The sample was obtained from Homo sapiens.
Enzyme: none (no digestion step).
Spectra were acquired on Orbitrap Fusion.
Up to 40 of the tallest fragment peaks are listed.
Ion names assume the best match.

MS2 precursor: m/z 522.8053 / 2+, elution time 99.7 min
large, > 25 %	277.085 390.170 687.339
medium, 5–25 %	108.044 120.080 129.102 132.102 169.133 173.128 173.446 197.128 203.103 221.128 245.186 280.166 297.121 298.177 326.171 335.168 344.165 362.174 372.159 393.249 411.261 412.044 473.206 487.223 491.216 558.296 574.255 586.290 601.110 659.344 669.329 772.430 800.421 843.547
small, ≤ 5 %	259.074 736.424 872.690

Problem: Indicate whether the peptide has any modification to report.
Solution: Yes (oxidation on M1).

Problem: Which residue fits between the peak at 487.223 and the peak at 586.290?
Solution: Gap of 99.067 observed, consistent with residue mass 99.068 for valine (V).

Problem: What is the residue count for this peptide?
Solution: A total of 9 residues.

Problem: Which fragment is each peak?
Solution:
ion	m/z
y1+	132.102
y2+	245.186
b2+	277.085
b3+	390.170
b4+	487.223
b5+	586.290
b6+	687.339
b7+	800.421
b2-H2O+	259.074
b3-CH4SO+	326.171
b3-H2O+	372.159
b6-H2O+	669.329
b7-CH4SO+	736.424
a3+	362.174
a5+	558.296
a6+	659.344
a7+	772.430
int. PV-CO	169.133
int. PV	197.128
int. PVT-H2O	280.166
int. PVT	298.177
int. IPVT	411.261

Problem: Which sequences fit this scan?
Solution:
#1 M[Oxidation]EIPVTLII: secure

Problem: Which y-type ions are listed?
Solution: y1 and y2.

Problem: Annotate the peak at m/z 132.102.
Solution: m/z: 132.102 | Ion: y1+ | Description: the last residue (I), charge 1+

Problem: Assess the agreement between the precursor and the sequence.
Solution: Calc. m/z 522.8041, error +2.3 ppm.